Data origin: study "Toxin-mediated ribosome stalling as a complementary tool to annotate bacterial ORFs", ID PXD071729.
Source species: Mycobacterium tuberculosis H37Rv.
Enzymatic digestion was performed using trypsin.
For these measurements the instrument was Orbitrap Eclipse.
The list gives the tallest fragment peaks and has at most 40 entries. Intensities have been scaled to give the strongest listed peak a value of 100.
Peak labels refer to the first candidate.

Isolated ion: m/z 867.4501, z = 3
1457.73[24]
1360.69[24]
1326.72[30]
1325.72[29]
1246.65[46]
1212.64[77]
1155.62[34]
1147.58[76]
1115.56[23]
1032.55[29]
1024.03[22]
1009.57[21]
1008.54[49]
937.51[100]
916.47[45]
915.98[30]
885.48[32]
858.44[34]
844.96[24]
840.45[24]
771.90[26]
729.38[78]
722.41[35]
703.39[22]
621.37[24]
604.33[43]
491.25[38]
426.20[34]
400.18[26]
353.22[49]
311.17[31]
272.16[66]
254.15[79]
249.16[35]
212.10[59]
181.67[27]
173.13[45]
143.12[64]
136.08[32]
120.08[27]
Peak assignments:
y(5)+: 491.25
y(6)+: 604.33
y(7)+: 703.39
y(8)+: 840.45
y(9)+: 937.51
y(10)+: 1008.54
y(11)+: 1155.62
y(12)+: 1212.64
y(13)+: 1325.72
y(18)++: 915.98
y(22)++: 1115.56
b(3)+: 272.16
b(3)-H2O+: 254.15
b(4)-H2O+: 353.22
a(2)+: 143.12
internal VADN: 400.18
Imm-F: 120.08
y(13)+ isotope: 1326.72
Assignment: GITVADNVAAFSELGFAPHVIGATDK, very likely, 90%
Molecular formula: C117H182N30O37
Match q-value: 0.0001
Source protein: Pre-mycofactocin synthase (mftD, P9WND7)
Residues: 35-60
Organism: Mycobacterium tuberculosis
Measured neutral mass: 2599.328 Da